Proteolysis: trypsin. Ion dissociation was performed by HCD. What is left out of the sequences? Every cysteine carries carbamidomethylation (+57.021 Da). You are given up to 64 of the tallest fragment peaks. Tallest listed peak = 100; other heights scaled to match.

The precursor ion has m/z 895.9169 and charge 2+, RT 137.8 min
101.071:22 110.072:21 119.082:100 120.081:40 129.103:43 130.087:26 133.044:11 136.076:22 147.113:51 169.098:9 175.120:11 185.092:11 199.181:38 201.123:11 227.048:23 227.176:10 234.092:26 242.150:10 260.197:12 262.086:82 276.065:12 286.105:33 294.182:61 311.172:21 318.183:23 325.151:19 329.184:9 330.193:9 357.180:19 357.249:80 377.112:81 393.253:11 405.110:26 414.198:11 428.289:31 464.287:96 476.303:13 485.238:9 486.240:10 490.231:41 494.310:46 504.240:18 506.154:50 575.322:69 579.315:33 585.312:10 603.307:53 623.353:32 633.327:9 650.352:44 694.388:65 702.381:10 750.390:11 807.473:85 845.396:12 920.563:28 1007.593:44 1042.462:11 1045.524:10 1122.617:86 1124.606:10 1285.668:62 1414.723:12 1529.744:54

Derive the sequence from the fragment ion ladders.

The uncharged mass of the precursor at m/z 895.9169 (2+) is 1789.819 Da.

We read the y series from the C-terminus, starting from water plus a proton (19.018):
y1 147.113: +128.095 = K
y2 260.197: +113.084 = L/I
y3 357.249: +97.052 = P
y4 494.310: +137.061 = H
y5 623.353: +129.043 = E
y6 694.388: +71.035 = A
y7 807.473: +113.085 = L/I
y8 920.563: +113.090 = L/I
y9 1007.593: +87.030 = S
y10 1122.617: +115.024 = D
y11 1285.668: +163.051 = Y
y12 1414.723: +129.055 = E
y13 1529.744: +115.021 = D
Subtract the last y ion from the whole peptide (MH+): 261.08 = tentatively C(+57.02) + T, or M(+15.99) + N, order unknown

Series: b; read from: N-terminus; start: a proton (1.007):
b2 262.086: +261.079 = tentatively C(+57.02) + T, or M(+15.99) + N, order unknown
b3 377.112: +115.026 = D
b4 506.154: +129.042 = E

From these steps alone: [261.079]DEYDSLLAEHPLK. L stands for leucine or isoleucine, which have the same mass.

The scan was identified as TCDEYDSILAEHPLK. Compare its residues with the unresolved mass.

261.079 Da is TC(+57.02), whose residues add up to 261.078.
The peptide's calculated mass is 1789.819 Da.

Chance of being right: 99%
Marked peaks:
y1 +K	147.113
y2 +L	260.197
y3 +P	357.249
y4 +H	494.310
y5 +E	623.353
y6 +A	694.388
y7 +L	807.473
y8 +I	920.563
y9 +S	1007.593
y10 +D	1122.617
y11 +Y	1285.668
y12 +E	1414.723
y13 +D	1529.744
y14²⁺ +C	845.396
b2 +TC	262.086
b3 +D	377.112
b4 +E	506.154
y1-H2O	129.103
y1-NH3	130.087
a2	234.092
IL-CO internal	199.181
SI internal	201.123
IL internal	227.176
CD internal	276.065
CDE internal	405.110
imm(H)	110.072
imm(C(cam))	133.044
imm(Y)	136.076